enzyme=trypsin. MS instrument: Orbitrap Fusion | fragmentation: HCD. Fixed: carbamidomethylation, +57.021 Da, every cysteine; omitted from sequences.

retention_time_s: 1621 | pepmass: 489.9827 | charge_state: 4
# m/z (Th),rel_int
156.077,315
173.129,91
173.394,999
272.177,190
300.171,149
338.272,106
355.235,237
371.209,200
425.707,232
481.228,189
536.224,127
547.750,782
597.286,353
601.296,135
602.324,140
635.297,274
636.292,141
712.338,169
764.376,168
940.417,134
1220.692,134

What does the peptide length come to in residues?
16 amino acid residues.

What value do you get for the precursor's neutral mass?
By the relation M = (m/z − 1.00728) × 4, M is 1955.902 Da.

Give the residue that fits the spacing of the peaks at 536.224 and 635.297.
That is a gap of 99.073, so it matches valine (V) (residue mass 99.068).

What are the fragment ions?
mz,ion
156.077,y1+ +H
536.224,y4+ +DQH
635.297,y5+ +V
425.707,y7++ +SK
547.750,y9++ +DE
597.286,y10++ +V
712.338,y12++ +TE
300.171,b2+ +WL
371.209,b3+ +A
764.376,b6+ +YTE
601.296,b15+++
481.228,y8-H2O++
272.177,a2+

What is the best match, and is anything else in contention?
- WLAYTEVDESKVDQHH [99%]

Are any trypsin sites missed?
No cut occurred after K11, so the count is 1.

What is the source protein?
Prolyl tripeptidyl peptidase (ptpA2, A0A0D8FVB9), residues 191 to 206.

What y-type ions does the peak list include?
y1, y4, y5, y7, y9, y10 and y12.